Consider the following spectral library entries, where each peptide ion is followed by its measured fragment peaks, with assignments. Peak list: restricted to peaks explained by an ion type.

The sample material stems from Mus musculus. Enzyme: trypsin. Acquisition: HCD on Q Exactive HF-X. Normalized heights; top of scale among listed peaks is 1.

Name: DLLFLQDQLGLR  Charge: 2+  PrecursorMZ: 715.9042
120.081|0.62 imm(F),175.119|0.19 y1,201.123|0.65 a2,229.118|1.00 b2,233.165|0.30 LF-CO internal,
261.160|0.21 LF internal,342.202|0.60 b3,345.225|0.16 y3,374.244|0.03 LLF internal,458.310|0.08 y4,
489.271|0.12 b4,586.368|0.17 y5,602.351|0.03 b5,701.393|0.28 y6,812.431|0.07 y7-NH3,
829.453|0.53 y7,942.535|0.62 y8,1072.570|0.03 y9-NH3,1089.604|0.51 y9,1202.689|0.09 y10
Probability correct: 99%

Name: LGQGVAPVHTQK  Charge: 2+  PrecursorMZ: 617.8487
86.097|0.77 imm(L/I),101.071|0.89 imm(Q),129.102|0.79 y1-H2O,171.113|0.34 b2,243.109|0.20 GQG internal,
299.171|0.26 b3,355.203|0.17 y6²⁺,356.193|0.26 b4,376.219|0.26 y3,513.276|0.43 y4,
524.287|0.40 y10-NH3²⁺,709.399|1.00 y6,762.427|0.13 y7-H2O,780.436|1.00 y7,879.510|0.16 y8,
936.526|0.68 y9,1047.564|0.03 y10-NH3,1121.606|0.07 y11
Probability correct: 99%